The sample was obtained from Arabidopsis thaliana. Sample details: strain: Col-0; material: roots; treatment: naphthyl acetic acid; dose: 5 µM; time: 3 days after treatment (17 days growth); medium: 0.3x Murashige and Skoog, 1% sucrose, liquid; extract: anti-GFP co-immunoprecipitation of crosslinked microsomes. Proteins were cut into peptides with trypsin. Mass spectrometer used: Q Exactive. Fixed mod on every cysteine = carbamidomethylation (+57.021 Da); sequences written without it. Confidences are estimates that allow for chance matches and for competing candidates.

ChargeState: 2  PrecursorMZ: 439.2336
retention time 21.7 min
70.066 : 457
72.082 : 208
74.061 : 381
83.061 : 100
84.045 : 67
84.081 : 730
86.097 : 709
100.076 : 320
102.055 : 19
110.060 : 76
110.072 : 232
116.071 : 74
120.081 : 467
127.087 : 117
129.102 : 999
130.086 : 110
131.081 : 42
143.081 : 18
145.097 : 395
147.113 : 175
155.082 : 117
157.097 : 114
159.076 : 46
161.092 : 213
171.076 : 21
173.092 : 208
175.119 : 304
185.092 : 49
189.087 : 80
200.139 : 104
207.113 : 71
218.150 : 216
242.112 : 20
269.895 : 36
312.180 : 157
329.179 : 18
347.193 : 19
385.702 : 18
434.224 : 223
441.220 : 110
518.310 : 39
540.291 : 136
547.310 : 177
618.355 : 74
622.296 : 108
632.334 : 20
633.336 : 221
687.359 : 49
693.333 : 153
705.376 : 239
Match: ATSALSEAK
Confidence: very strong
Theoretical neutral mass: 876.4553 Da; Mass error: -3.0 ppm; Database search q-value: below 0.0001
Peak annotations: y1 +K at 147.113 | y2 +A at 218.150 | y3 +E at 347.193 | y4 +S at 434.224 | y5 +L at 547.310 | y7 +SA at 705.376 | b2 +AT at 173.092 | y1-H2O at 129.102 | y1-NH3 at 130.086 | y2-H2O at 200.139 | y3-H2O at 329.179 | b2-H2O at 155.082 | b3-H2O at 242.112 | a2 at 145.097 | imm(T) at 74.061 | imm(E-H2O) at 84.045 | imm(K-NH3) at 84.081 | imm(L/I) at 86.097 | imm(E) at 102.055